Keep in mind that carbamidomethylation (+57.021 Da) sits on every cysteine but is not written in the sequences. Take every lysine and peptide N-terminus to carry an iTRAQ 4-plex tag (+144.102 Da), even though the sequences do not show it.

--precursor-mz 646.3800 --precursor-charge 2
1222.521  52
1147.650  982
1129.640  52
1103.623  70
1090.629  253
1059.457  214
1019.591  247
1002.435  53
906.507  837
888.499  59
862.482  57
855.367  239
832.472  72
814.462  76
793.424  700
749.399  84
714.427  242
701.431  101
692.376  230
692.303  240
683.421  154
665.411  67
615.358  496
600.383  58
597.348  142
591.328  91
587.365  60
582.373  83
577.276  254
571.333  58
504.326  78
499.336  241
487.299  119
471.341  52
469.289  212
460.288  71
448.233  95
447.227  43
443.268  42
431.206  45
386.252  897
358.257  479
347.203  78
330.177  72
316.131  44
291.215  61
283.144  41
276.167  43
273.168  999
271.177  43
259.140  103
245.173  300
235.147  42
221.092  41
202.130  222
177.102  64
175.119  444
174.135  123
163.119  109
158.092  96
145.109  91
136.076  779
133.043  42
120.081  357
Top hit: GAILTTMLATR (very high, 99%)
Monoisotopic mass: 1290.7451 Da
Error: +0.2 ppm
Intensity explained: 57%
Backbone bonds with an ion: 10 of 10
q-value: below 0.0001
Residues whose order the peaks leave open: none
Peaks accounted for: 273.168 b2, 386.252 b3, 906.507 y8, 793.424 y7, 358.257 a3, 175.119 y1, 245.173 a2, 1090.629 y10, 1019.591 y9, 499.336 b4, 692.376 y6, 202.130 b1, 683.421 b6-H2O, 174.135 a1, 259.140 y2-NH3, 701.431 b6, 158.092 y1-NH3, 145.109 whole tag, 591.328 y5, 582.373 b5-H2O, 347.203 y3, 814.462 b7-H2O, 832.472 b7, 330.177 y3-NH3, 460.288 y4, 888.499 y8-H2O, 600.383 b5, 471.341 a4, 276.167 y2, 447.227 internal LTTM

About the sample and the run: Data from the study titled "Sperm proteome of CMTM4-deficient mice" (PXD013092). Organism of origin: Mus musculus. Recorded for this sample: material: sperm; itraq mix: Cmtm4 knockout and wild type. The digest was prepared with trypsin. Acquisition was done on Q Exactive.